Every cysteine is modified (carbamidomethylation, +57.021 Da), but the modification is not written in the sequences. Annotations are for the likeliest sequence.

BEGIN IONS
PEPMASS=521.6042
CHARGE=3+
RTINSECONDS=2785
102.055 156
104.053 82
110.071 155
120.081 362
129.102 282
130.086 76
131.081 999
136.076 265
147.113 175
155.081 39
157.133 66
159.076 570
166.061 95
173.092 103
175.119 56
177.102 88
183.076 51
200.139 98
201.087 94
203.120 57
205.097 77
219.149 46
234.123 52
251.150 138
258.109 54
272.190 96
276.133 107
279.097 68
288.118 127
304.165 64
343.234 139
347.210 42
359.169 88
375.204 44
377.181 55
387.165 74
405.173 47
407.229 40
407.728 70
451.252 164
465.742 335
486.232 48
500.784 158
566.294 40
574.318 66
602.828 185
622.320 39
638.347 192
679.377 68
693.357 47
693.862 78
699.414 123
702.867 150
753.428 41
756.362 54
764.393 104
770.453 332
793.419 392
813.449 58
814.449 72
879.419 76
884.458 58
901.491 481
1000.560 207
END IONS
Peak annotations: 147.11 = y1 +K | 343.23 = y3 +PV | 699.41 = y6 +NNK | 770.45 = y7 +A | 901.49 = y8 +M | 451.25 = y8²⁺ | 1000.56 = y9 +V | 500.78 = y9²⁺ | 574.32 = y10²⁺ +F | 602.83 = y11²⁺ +G | 638.35 = y12²⁺ +A | 702.87 = y13²⁺ +E | 159.08 = b2 +SA | 288.12 = b3 +E | 129.10 = y1-H2O | 130.09 = y1-NH3 | 753.43 = y7-NH3 | 884.46 = y8-NH3 | 693.86 = y13-H2O²⁺ | 131.08 = a2 | 173.09 = internal-AE-CO | 177.10 = internal-GF-CO | 183.08 = internal-AE-H2O | 201.09 = internal-AE | 205.10 = internal-GF | 258.11 = internal-EAG | 276.13 = internal-AGF | 304.17 = internal-GFV | 375.20 = internal-AGFV | 405.17 = internal-EAGF | 102.06 = Imm-E | 104.05 = Imm-M | 120.08 = Imm-F
Assignment: SAEAGFVMANNKPVK 0.99
Mods: none | Formula: C68H111N19O21S | Theoretical neutral mass: 1561.7923 Da | Precursor mass error: -1.0 ppm | Bond coverage: 10 of 14 | Order taken from the database: S1-A2, N10-K12, P13-V14
Likely co-fragmented peptide: IHNLDYLR [z=2] - 175.12 = y1 | 251.15 = b2 | 566.29 = y4 | 679.38 = y5 | 756.36 = b6 | 793.42 = y6

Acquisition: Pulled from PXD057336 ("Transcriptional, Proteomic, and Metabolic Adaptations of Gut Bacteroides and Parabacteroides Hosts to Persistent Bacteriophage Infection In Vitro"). Digested with trypsin. The measurements used Orbitrap Exploris 480 as the mass spectrometer and HCD for fragmentation.